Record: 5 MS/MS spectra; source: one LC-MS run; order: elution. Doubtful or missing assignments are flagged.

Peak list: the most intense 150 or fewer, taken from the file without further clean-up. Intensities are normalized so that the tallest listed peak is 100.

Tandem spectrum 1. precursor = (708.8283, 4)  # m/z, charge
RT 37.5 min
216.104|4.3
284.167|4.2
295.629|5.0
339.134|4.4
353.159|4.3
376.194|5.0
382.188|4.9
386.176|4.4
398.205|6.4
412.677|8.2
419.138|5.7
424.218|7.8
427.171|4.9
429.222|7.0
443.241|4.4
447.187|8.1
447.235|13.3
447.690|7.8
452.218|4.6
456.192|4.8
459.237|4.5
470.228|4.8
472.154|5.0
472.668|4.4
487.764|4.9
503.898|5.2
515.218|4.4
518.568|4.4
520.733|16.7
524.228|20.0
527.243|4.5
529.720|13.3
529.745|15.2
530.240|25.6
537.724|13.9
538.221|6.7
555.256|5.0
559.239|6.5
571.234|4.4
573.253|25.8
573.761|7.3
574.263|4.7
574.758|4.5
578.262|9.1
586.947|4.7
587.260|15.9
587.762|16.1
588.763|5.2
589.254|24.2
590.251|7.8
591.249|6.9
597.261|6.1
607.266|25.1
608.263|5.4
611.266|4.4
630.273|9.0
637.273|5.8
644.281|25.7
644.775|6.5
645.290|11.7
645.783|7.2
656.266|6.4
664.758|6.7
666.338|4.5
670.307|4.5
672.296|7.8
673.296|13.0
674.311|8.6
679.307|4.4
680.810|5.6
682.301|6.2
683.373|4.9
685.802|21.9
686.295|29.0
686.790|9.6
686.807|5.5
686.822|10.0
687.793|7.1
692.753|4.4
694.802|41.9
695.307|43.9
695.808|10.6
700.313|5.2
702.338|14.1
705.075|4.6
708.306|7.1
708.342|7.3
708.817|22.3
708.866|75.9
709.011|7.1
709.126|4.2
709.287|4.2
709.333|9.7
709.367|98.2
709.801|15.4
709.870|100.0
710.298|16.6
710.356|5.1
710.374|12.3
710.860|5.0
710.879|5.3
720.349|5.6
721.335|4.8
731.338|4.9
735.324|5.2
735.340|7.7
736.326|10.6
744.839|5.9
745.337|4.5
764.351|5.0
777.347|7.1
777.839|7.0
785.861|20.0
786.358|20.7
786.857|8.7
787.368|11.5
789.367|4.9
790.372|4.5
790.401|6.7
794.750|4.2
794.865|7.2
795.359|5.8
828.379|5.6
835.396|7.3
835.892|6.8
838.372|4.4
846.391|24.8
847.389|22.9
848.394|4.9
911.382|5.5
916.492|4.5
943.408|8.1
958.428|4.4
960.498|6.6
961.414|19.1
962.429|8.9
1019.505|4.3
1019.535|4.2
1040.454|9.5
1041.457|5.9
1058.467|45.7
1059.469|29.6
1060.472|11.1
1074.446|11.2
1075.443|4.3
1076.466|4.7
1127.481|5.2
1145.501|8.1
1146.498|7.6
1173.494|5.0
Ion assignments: y11+ at 1058.467; b12++ M+1 at 695.307; b12++ at 694.802; y11+ M+1 at 1059.469; b12-NH3++ at 686.295; y12++ at 573.253; b11++ at 644.281; b14+++ at 530.240; y6+ at 607.266; y9+ at 846.391; y6-H2O+ at 589.254; y9+ M+1 at 847.389; b12-H2O++ at 685.802; b14-H2O++ M+1 at 786.358; b14-H2O++ at 785.861; y10+ at 961.414; y11-H2O++ at 520.733; b10++ M+1 at 587.762; b10++ at 587.260; y11++ at 529.745; y7-H2O+ at 702.338; b9++ at 537.724; y5+ at 447.235; b9+ at 1074.446; y11+ M+2 at 1060.472; b12++ M+2 at 695.808; y11-H2O+ at 1040.454; b10-H2O++ at 578.262; b14-H2O++ M+2 at 786.857; b7++ at 412.677; b8-H2O++ at 447.187; y10-H2O+ at 943.408; y12+ at 1145.501; b8-H2O++ M+1 at 447.690; y12+ M+1 at 1146.498; b15-H2O++ at 835.396; b14++ at 794.865; y5-H2O+ at 429.222; b15-H2O++ M+1 at 835.892; b9++ M+1 at 538.221; y11-H2O+ M+1 at 1041.457; y9-H2O+ at 828.379; y7+ at 720.349; b8+ at 911.382; y12-H2O+ at 1127.481; b13-H2O++ at 735.324; y4+ at 376.194; y16-H2O++ at 764.351; b10+ at 1173.494; y9+ M+2 at 848.394; y8+ at 789.367; b8++ at 456.192; internal PDGS(-h2o)L at 452.218; y8+ M+1 at 790.372; internal PDGS(-h2o) at 339.134; y8-H2O++ at 386.176; b3+ at 353.159; b9+ M+1 at 1075.443
Likeliest peptide: TNHYGHNSYVNTVTVSPDGS(-h2o)LC(cam)ASGGR - 0.80; TNHYGHNSYVNTVTVSPDGSLC(cam)AS(-h2o)GGR - 0.05
Same sequence; the site is what is uncertain.
Observed mass: 2831.284 Da

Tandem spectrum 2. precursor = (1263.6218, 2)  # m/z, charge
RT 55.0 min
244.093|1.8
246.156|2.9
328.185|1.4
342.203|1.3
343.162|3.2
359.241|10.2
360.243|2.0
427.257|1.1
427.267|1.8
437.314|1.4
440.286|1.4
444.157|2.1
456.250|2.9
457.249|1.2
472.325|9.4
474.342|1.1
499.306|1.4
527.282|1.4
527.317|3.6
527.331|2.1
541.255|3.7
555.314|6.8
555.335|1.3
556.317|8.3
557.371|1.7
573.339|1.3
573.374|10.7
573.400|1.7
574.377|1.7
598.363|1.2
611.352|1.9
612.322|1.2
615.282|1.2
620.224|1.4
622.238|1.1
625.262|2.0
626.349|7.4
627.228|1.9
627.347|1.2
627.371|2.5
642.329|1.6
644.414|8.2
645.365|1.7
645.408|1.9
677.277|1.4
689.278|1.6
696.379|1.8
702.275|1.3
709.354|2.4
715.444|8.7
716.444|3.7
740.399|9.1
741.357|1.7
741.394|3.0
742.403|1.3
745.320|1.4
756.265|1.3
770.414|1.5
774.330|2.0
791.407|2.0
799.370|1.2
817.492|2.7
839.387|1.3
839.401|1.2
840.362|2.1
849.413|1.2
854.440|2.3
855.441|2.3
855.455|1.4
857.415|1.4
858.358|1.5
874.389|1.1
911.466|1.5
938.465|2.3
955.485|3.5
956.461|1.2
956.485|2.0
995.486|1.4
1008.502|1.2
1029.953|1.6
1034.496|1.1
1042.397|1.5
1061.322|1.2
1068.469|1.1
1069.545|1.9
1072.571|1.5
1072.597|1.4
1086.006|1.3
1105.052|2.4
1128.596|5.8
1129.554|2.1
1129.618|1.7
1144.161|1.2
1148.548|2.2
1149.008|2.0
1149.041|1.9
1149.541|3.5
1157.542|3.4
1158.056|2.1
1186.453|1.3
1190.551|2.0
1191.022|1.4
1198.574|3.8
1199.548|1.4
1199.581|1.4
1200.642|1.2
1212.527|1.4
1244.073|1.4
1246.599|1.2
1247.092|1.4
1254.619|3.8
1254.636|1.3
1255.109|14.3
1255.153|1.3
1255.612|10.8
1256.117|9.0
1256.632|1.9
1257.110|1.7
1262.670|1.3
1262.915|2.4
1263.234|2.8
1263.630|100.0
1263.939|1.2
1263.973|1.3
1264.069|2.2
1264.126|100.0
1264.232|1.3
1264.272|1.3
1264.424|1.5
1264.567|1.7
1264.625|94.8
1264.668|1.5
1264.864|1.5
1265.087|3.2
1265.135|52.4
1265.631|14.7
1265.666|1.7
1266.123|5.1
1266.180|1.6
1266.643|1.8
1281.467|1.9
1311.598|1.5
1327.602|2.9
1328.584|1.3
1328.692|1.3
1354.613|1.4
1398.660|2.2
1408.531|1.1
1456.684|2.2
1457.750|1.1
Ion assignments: parent++ at 1263.630; parent-NH3++ at 1255.109; parent-NH3++ M+1 at 1255.612; y5+ at 573.374; y3+ at 359.241; y4+ at 472.325; b7+ at 740.399; parent-NH3++ M+2 at 1256.117; y7+ at 715.444; y6+ at 644.414; b6+ at 626.349; b5+ at 555.314; y12+ at 1128.596; parent-H2O++ at 1254.619; b11+ at 1198.574; y7+ M+1 at 716.444; a5+ at 527.317; y23-H2O++ M+2 at 1149.541; b9+ at 955.485; y23++ at 1157.542; internal VQD at 343.162; y2+ at 246.156; b4+ at 456.250; b12+ at 1327.602; y6-NH3+ at 627.371; b8+ M+1 at 855.441; b9-NH3+ at 938.465; b8+ at 854.440; b13+ at 1398.660; y23-H2O++ at 1148.548; b9+ M+1 at 956.485; y3+ M+1 at 360.243; b10+ at 1069.545; y23-H2O++ M+1 at 1149.041; internal QD at 244.093; y5+ M+1 at 574.377; b11+ M+1 at 1199.581; y14+ at 1328.692; b6+ M+1 at 627.347; y15+ at 1457.750
Likeliest peptide: LVQDVANNTNEEAGDGT(-h2o)TAATILAR - 0.35; LVQDVANNTNEEAGDGTT(-h2o)AATILAR - 0.35; LVQDVANNTNEEAGD(-h2o)GTTAATILAR - 0.20
Same sequence; the site is what is uncertain.
Observed mass: 2525.229 Da

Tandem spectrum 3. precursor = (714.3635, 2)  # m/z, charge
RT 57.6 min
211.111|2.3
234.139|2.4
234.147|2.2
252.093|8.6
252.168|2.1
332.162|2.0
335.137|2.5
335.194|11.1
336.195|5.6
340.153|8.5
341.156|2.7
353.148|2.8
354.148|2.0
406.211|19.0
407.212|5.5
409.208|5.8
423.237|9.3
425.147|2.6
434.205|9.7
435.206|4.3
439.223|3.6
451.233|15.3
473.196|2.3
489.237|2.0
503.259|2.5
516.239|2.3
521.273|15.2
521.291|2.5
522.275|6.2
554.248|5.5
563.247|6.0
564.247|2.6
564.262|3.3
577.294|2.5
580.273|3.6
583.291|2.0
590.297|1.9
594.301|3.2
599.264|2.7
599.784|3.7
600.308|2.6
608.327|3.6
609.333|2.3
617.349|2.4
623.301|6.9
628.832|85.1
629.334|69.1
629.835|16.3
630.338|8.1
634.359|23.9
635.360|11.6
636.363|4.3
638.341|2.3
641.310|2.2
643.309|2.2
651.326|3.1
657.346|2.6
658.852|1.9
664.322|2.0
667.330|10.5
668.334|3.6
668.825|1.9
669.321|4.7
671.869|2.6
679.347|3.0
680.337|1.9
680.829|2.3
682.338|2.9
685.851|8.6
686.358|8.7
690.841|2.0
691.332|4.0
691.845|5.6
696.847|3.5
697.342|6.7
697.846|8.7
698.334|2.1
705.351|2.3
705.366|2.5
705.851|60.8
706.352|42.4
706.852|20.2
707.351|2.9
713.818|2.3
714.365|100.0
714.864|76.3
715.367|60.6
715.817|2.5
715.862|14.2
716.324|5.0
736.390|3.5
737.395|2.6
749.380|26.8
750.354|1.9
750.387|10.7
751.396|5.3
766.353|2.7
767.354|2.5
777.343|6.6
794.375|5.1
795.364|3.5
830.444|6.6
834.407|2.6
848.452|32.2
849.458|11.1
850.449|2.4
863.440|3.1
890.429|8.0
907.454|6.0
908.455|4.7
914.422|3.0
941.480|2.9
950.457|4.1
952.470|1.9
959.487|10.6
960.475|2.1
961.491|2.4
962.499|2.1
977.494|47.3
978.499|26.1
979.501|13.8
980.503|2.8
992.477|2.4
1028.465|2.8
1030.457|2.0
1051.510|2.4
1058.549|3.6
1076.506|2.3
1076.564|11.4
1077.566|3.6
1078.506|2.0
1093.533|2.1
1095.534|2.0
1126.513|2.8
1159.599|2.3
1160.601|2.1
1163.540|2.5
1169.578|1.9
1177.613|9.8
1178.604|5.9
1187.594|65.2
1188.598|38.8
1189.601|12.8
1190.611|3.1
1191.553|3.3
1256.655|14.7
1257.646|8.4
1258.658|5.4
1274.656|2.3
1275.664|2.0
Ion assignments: nothing assigned
Likeliest peptide: no reliable match
Observed mass: 1426.712 Da

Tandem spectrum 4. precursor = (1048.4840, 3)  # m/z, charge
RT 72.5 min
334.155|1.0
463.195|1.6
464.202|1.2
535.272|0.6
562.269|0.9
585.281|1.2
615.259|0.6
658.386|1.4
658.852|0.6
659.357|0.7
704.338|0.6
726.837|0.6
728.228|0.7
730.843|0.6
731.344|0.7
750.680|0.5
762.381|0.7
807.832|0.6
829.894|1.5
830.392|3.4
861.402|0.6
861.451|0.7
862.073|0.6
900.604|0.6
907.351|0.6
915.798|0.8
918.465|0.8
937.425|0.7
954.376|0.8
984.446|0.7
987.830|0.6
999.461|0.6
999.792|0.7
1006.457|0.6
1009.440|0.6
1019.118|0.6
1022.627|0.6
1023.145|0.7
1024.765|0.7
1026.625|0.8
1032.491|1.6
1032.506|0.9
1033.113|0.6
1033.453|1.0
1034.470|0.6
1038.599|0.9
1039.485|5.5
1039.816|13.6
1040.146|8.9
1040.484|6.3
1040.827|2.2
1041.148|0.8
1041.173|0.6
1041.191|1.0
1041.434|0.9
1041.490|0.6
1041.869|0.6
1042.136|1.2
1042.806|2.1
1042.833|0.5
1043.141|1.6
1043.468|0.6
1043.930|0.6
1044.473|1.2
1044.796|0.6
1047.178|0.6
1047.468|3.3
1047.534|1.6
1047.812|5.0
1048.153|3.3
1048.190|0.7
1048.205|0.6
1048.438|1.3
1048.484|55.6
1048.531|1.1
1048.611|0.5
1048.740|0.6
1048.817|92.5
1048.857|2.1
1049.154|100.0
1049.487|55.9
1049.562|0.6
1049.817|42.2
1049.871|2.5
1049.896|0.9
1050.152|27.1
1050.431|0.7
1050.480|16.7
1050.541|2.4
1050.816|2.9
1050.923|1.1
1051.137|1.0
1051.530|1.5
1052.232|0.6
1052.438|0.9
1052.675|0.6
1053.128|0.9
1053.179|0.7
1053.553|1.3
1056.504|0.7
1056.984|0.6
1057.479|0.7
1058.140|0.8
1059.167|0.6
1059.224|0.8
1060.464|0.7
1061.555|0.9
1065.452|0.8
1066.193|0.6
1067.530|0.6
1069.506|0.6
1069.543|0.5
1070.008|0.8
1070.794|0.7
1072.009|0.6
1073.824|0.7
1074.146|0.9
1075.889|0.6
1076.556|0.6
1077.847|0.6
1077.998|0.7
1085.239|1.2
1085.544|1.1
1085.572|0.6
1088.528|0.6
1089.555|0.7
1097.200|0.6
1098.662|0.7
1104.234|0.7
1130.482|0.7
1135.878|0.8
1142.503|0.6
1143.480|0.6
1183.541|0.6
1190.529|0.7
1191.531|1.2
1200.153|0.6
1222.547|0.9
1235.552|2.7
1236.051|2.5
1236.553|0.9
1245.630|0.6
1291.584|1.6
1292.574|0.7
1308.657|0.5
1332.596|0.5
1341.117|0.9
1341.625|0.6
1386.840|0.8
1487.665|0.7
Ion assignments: parent+++ at 1048.484; parent-NH3+++ at 1042.806; b3+ at 463.195; parent-NH3+++ M+1 at 1043.141; y23++ at 1291.584; y9+ at 1032.491; y15++ at 829.894; y5+ at 658.386; y21++ at 1191.531; y10++ at 585.281; b2+ at 334.155; y24++ at 1341.117; b4+ at 562.269; y19++ M+1 at 1070.008; b6+ at 762.381; y13++ M+1 at 731.344; y26+++ M+1 at 999.792; y26+++ at 999.461; y19++ at 1069.506; y13++ at 730.843; b8+ at 1006.457; b20++ at 1142.503; y24++ M+1 at 1341.625; parent-NH3+++ M+2 at 1043.468; y11+ at 1332.596
Likeliest peptide: FWEVISDEH(cam)GIDPTGAYHGDSDLQLER - 0.30; FWEVISDEHGID(cam)PTGAYHGDSDLQLER - 0.05
Same sequence; the site is what is uncertain.
Observed mass: 3142.430 Da

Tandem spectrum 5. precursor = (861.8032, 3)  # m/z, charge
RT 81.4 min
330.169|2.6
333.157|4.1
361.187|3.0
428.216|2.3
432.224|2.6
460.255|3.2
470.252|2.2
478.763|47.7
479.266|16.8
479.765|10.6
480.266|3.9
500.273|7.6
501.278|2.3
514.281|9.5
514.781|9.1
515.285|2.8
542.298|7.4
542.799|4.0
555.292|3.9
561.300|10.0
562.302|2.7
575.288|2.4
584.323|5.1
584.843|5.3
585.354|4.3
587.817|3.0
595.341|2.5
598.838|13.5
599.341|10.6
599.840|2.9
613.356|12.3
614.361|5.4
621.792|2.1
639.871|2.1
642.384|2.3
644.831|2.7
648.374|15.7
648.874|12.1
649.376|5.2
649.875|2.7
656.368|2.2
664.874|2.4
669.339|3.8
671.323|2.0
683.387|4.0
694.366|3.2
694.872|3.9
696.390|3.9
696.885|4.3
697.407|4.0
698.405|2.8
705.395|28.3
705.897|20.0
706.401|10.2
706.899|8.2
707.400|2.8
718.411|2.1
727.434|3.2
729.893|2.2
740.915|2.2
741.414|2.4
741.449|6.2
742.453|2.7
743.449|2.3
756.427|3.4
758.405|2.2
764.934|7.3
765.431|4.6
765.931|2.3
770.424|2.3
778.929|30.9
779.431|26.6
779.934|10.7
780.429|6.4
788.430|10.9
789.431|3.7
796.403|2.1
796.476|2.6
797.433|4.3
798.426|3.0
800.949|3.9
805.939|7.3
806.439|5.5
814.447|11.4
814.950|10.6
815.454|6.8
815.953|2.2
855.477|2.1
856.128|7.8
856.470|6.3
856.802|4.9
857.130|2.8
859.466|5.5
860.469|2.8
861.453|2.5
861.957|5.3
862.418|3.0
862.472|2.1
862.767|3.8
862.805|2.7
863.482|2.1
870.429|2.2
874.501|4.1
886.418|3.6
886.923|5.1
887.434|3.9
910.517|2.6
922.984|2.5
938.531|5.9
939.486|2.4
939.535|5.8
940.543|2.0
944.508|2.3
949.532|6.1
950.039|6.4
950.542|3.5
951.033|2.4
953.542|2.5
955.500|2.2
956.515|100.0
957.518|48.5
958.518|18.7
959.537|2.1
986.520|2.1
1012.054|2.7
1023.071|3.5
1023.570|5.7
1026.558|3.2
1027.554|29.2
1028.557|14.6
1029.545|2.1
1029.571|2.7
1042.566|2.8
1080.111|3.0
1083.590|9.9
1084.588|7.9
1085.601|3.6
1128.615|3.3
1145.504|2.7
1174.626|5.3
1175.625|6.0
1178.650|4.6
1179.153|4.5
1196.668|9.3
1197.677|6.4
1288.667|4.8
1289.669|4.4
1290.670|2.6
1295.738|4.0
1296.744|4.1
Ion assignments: y9+ at 956.515; y9+ M+1 at 957.518; y9++ at 478.763; b14++ at 778.929; y10+ at 1027.554; b13++ at 705.395; b14++ M+1 at 779.431; b13++ M+1 at 705.897; y9+ M+2 at 958.518; y9++ M+1 at 479.266; b12++ at 648.374; y10+ M+1 at 1028.557; b11++ at 598.838; b6+ at 613.356; b12++ M+1 at 648.874; b15++ at 814.447; y7+ at 788.430; b14++ M+2 at 779.934; y9++ M+2 at 479.765; b11++ M+1 at 599.341; b15++ M+1 at 814.950; b13++ M+2 at 706.401; y5+ at 561.300; b10+ at 1083.590; y10++ at 514.281; b11+ at 1196.668; y10++ M+1 at 514.781; b13++ M+3 at 706.899; b10+ M+1 at 1084.588; parent-NH3+++ at 856.128; b5+ at 500.273; b10++ at 542.298; b15-NH3++ at 805.939; b15++ M+2 at 815.454; b11+ M+1 at 1197.677; b14++ M+3 at 780.429; parent-NH3+++ M+1 at 856.470; b7+ at 741.449; y11+ M+1 at 1175.625; b15-NH3++ M+1 at 806.439; y8+ at 859.466; b6+ M+1 at 614.361; y11+ at 1174.626; b12++ M+2 at 649.376; parent-NH3+++ M+2 at 856.802; y12+ at 1288.667; b11-H2O+ at 1178.650; y12+ M+1 at 1289.669; b13-NH3++ at 696.885; internal NFA at 333.157; b12+ M+1 at 1296.744; b10++ M+1 at 542.799; b12+ at 1295.738; y9++ M+3 at 480.266; b13-H2O++ at 696.390; y13++ M+1 at 694.872; internal PNMIVN at 669.339; y7+ M+1 at 789.431; b10+ M+2 at 1085.601; y13++ at 694.366; y11++ at 587.817; internal VNF at 361.187; b11++ M+2 at 599.840; y8+ M+1 at 860.469; y10++ M+2 at 515.285; parent-NH3+++ M+3 at 857.130; y19++ at 1042.566; b7+ M+1 at 742.453; b12++ M+3 at 649.875; b19++ at 1012.054; y5+ M+1 at 562.302; y12++ at 644.831; internal VNFA at 432.224; y12+ M+2 at 1290.670; b6-H2O+ at 595.341; y9-NH3+ at 939.486; b5+ M+1 at 501.278; y7-H2O+ at 770.424; b7+ M+2 at 743.449; b15++ M+3 at 815.953; y9-NH3++ at 470.252; y6-H2O+ at 656.368
Likeliest peptide: VE(me)TGVLKPNMIVNFAPANLSGE(me)VR - 0.75; VE(me)TGVLKPNMIVNFAPANLSGEVR(me) - 0.05
Same sequence; the site is what is uncertain.
Observed mass: 2582.388 Da

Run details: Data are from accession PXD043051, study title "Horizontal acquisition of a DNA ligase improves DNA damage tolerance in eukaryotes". The sample derives from Adineta vaga. Recorded for this sample: material: whole animal soluble protein extract. The protease used was trypsin. Instrument | timsTOF Pro.